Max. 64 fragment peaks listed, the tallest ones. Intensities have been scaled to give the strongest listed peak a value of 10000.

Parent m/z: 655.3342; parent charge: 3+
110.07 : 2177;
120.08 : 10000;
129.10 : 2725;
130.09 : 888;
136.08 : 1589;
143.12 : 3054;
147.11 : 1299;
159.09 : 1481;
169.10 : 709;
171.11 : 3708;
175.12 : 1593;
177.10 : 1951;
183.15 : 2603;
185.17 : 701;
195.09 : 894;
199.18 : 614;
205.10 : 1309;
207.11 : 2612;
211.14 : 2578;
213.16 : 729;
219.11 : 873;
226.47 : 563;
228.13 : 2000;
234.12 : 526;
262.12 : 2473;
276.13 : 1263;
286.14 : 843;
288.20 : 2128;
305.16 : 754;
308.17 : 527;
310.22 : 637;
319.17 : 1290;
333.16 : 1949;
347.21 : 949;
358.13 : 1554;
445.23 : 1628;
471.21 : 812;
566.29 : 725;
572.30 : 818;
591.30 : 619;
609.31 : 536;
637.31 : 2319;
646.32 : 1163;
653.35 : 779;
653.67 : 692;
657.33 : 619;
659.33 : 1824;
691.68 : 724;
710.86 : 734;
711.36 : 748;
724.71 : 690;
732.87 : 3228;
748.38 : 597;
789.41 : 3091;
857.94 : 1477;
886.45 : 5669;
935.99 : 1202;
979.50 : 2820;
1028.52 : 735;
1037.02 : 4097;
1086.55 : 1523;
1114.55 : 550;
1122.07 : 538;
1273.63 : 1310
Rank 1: SFPLVFPDSWKQEDLR
Chance of being right: 90%
Other possibilities: nothing close
Mods: none
Intensity explained: 28%
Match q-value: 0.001
Stretches of unproven order: S1-V5, P7-D14
Assigned peaks: 175.12 [y1], 288.20 [y2], 1273.63 [y10], 637.31 [y10^2+], 710.86 [y11^2+], 886.45 [b15-H2O^2+], 207.11 [a2], 310.22 [int(PLV)], 120.08 [immonium F], 159.09 [immonium W], 711.36 [y11^2+ 13C]

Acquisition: Digestion was done with trypsin. Fragmentation: HCD.